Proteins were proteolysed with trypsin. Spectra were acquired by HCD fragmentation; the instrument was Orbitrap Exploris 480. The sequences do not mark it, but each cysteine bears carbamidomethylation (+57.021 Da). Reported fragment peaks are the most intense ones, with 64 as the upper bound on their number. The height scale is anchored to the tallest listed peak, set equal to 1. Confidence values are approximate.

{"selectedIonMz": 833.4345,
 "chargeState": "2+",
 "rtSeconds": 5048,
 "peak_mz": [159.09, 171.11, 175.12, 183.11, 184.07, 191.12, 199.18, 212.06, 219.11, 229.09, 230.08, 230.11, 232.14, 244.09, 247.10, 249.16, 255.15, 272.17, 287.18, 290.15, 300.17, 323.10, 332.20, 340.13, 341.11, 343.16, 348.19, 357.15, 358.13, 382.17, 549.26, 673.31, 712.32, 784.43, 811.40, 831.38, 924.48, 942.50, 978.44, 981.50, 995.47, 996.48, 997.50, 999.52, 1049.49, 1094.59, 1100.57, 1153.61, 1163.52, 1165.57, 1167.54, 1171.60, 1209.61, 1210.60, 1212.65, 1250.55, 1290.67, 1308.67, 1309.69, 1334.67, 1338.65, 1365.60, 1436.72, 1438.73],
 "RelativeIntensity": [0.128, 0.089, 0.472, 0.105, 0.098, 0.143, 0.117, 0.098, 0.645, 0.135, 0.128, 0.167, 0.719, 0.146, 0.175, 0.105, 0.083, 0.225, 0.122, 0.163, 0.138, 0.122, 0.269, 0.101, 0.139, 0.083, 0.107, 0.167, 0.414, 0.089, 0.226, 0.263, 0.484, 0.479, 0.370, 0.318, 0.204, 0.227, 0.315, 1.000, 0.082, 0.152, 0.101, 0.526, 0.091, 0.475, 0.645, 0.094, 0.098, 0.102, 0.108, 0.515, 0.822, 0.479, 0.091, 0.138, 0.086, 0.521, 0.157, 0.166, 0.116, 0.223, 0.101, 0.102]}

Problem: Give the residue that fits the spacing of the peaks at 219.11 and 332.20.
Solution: The residue matching the gap of 113.09 is leucine or isoleucine (L/I), residue mass 113.08.

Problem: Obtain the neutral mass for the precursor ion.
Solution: By the relation M = (m/z − 1.00728) × 2, M is 1664.854 Da.

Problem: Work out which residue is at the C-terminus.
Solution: The residue is arginine (R).

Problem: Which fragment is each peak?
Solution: 175.12 [y1 +R], 290.15 [y2 +D], 784.43 [y7], 942.50 [y9 +GT], 999.52 [y10 +G], 1100.57 [y11 +T], 1171.60 [y12 +A], 1334.67 [y13 +Y], 219.11 [b2 +FA], 332.20 [b3 +L], 191.12 [a2], 230.11 [ATG internal], 348.19 [ALY internal]

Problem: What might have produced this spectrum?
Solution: FALYATGGTPQAVVDR (confidence 0.99)

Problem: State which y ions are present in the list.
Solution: y1, y2, y7, y9, y10, y11, y12 and y13.

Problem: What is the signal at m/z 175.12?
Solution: m/z 175.12 is due to y1, that is, the last residue (R), charge 1+.

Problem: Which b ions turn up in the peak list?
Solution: b2 and b3.